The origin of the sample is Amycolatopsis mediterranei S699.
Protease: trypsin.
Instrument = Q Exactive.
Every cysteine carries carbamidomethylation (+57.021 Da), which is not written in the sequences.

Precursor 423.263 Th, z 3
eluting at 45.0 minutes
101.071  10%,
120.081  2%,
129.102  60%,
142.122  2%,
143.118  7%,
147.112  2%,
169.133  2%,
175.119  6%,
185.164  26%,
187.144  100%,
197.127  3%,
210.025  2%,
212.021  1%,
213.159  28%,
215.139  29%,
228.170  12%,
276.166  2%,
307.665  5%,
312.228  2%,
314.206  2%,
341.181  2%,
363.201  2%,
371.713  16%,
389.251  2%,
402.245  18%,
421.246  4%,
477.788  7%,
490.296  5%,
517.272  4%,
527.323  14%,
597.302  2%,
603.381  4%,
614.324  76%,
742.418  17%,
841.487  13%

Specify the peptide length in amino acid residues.
Number of residues: 12.

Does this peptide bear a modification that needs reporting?
No, none to report.

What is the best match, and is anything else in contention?
1) TLVLVKPDGVAR (near certain)

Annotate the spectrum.
175.12 is y1, 185.16 is LV-CO internal, 187.14 is a2, 197.13 is b2-H2O, 213.16 is LV internal, 215.14 is b2, 228.17 is VK internal, 307.67 is y6^2, 312.23 is VLV internal, 314.21 is b3, 341.18 is KPD internal, 363.20 is y7-NH3^2, 371.71 is y7^2, 402.25 is y4, 421.25 is y8^2, 477.79 is y9^2, 517.27 is y5, 527.32 is y10^2, 597.30 is y6-NH3, 614.32 is y6, 742.42 is y7, 841.49 is y8